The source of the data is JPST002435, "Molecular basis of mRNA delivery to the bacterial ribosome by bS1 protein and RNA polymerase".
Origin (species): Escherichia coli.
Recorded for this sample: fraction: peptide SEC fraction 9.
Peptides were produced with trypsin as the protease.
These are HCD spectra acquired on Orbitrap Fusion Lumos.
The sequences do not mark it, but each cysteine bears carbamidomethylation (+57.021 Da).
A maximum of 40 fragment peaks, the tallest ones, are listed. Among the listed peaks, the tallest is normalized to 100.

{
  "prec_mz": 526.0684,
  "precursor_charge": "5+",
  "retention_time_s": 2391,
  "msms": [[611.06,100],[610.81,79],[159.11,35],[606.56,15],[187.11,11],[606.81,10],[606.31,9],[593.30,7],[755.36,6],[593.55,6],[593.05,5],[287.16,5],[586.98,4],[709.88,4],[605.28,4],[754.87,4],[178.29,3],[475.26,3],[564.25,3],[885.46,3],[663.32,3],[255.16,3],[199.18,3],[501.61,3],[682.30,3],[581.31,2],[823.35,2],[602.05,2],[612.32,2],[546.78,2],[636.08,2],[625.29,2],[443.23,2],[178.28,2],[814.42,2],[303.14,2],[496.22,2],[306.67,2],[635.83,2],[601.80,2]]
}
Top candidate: SVAGEHTWPDKGSLYIATTHTQAR
P(correct): 0.90
PTMs: none
Theoretical neutral mass: 2625.2936 Da
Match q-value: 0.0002
Order not shown by the fragments: S1-V2, A3-W8, P9-K11, G12-L14, Y15-I16, T21-R24
Explained peaks: 159.11 -> a2; 187.11 -> b2; 306.67 -> y5++; 443.23 -> y8++; 475.26 -> y4; 581.31 -> y10++; 586.98 -> y16+++; 612.32 -> y5; 709.88 -> y13++; 814.42 -> y7; 885.46 -> y8